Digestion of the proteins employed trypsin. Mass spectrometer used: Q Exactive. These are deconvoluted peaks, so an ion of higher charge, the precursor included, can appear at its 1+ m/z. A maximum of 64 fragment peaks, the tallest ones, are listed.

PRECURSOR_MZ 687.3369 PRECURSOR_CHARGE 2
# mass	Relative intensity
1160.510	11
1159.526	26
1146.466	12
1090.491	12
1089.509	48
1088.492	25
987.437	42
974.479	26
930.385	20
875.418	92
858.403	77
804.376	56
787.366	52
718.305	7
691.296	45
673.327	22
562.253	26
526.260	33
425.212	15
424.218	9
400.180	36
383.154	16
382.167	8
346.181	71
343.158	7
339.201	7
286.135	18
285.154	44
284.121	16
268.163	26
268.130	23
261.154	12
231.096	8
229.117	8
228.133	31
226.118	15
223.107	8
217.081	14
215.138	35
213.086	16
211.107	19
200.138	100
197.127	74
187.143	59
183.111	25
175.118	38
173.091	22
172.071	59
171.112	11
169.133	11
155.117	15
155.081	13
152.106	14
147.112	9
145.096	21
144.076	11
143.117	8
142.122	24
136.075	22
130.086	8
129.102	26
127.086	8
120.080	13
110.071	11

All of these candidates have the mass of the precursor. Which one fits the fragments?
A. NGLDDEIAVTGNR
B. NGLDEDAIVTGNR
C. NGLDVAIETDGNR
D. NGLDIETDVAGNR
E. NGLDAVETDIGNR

C
For the b and y ions, the match counts are 7 for A, 7 for B, 11 for C, 7 for D and 8 for E.

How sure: 0.99
Peak assignments:
143.117	internal GL-CO
144.076	a2+
171.112	internal GL
172.071	b2+
175.118	y1+
213.086	internal ET-H2O
217.081	internal TD
229.117	internal LD
231.096	internal ET
268.130	b3-NH3+
285.154	b3+
286.135	internal GLD
346.181	y3+
382.167	b4-H2O+
383.154	b4-NH3+
400.180	b4+
562.253	y5+
691.296	y6+
804.376	y7+
875.418	y8+
974.479	y9+
1089.509	y10+